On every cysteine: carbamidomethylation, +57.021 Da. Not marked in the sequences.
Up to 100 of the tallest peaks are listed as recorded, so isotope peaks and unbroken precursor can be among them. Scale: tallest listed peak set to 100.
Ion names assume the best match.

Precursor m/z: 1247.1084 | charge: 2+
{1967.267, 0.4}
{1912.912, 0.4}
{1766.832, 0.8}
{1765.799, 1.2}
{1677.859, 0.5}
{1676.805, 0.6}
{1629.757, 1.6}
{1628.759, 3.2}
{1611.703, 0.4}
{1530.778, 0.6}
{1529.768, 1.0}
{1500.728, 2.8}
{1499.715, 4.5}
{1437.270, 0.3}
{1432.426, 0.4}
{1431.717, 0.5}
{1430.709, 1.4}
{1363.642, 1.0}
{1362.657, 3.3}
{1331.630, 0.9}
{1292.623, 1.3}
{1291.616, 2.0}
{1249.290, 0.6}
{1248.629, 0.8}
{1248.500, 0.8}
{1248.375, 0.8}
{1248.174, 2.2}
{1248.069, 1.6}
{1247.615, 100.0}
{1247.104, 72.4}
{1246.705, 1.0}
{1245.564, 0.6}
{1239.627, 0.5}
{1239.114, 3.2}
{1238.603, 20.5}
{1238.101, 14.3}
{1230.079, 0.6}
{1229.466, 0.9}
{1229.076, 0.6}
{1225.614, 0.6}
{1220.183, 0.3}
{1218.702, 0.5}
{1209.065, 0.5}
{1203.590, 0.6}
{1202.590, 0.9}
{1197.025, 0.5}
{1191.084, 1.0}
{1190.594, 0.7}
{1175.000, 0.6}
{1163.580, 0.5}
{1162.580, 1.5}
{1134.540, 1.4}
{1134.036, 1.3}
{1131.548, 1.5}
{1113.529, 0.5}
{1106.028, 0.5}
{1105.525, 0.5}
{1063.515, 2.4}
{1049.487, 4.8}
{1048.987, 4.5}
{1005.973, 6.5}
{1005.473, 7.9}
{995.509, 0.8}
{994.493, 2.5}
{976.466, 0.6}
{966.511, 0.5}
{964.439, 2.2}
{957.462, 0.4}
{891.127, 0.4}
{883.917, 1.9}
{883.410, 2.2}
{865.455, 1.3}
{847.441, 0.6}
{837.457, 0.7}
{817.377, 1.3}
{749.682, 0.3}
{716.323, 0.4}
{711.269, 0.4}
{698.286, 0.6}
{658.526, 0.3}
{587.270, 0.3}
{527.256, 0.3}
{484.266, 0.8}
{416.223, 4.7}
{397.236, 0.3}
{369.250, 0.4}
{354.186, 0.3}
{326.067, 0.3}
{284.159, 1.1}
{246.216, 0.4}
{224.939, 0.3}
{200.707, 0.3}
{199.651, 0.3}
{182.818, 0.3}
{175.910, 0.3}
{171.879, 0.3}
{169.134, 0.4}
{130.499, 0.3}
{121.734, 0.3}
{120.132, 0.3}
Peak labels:
ion	m/z
b3+	284.159
a4+	369.250
b4+	397.236
y4+	416.223
b5+	484.266
y7+	716.323
y8+	817.377
a8+	837.457
b8-H2O+	847.441
b8+	865.455
y16++	883.410
y16++ 13C	883.917
y9+	964.439
b9+	994.493
y18++	1005.473
y18++ 13C	1005.973
y19++	1048.987
y19++ 13C	1049.487
y10+	1063.515
y20++	1105.525
y20++ 13C	1106.028
b10-H2O+	1113.529
b10+	1131.548
y21++	1134.036
y21++ 13C	1134.540
y11+	1162.580
y11+ 13C	1163.580
y22++	1190.594
b11+	1202.590
b11+ 13C	1203.590
precursor-H2O++	1238.101
precursor-H2O++ 13C	1238.603
precursor-H2O++ 13C2	1239.114
precursor++	1247.104
precursor++ 13C	1247.615
y12+	1291.616
y12+ 13C	1292.623
b12+	1331.630
y13+	1362.657
b13+	1430.709
b13+ 13C	1431.717
y14+	1499.715
y14+ 13C	1500.728
b14+	1529.768
b14+ 13C	1530.778
y15+	1628.759
y15+ 13C	1629.757
y16+	1765.799
Proposed sequence: (+42.01)-ALGISPFHEHAEVVFTANDSGPR
Confidence: almost certain, 99%
Mods: acetylation on the N-terminus
Monoisotopic mass: 2492.2084 Da
Matched intensity: 91%
Protein match: Transthyretin (TTR, P02766)
Residues: 101-123
Species: Homo sapiens
Observed mass: 2492.202 Da
Order taken from the database: P6-F7, A17-D19, S20-R23

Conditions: Biological source: Homo sapiens. Proteins were digested with trypsin. Ions fragmented via HCD.